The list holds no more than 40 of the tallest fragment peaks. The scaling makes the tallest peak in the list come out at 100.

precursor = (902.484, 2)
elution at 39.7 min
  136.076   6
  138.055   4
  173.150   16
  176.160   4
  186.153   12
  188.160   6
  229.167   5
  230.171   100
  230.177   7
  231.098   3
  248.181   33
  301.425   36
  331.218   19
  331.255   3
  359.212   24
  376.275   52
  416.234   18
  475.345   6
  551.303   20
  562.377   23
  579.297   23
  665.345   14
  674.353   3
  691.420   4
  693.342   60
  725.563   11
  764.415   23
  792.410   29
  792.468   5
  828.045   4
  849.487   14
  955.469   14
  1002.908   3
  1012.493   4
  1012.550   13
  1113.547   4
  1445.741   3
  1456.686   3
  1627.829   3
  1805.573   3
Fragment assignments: y1 376.28; y2 475.35; y3 562.38; y4 691.42; y5 792.47; y6 849.49; y7 1012.55; y11 1445.74; b1 359.21; b2 416.23; b3 579.30; b4 693.34; b5 792.41; b6 955.47; b7 1012.49; b8 1113.55; a1 331.22; a3 551.30; a4 665.35; a5 764.42; internal-TE 231.10; Y immonium 136.08; tag ion 230.17
Top candidate: [TMT6plex]-EGYNVYGTESVK[TMT6plex] (prob. 99%)
Modifications: a TMT 6/10/11-plex tag on the N-terminus and a TMT 6/10/11-plex tag on K12
Cleavages seen: 11 of 11
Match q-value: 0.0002
From protein: Glutamate receptor 3 (Gria3, Q9Z2W9)
Taxon: Mus musculus
Order not shown by the fragments: none

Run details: The biological material was derived from Mus musculus. Recorded for this sample: run type: fraction series; material: hippocampus; time: 12 months of age; extract: RIPA-insoluble fraction (8 M urea, 2% SDS); tmt mix: wild type and N40K transgenic; fraction: 36. Digestion was done with trypsin. Run on Q Exactive HF, fragmented with HCD.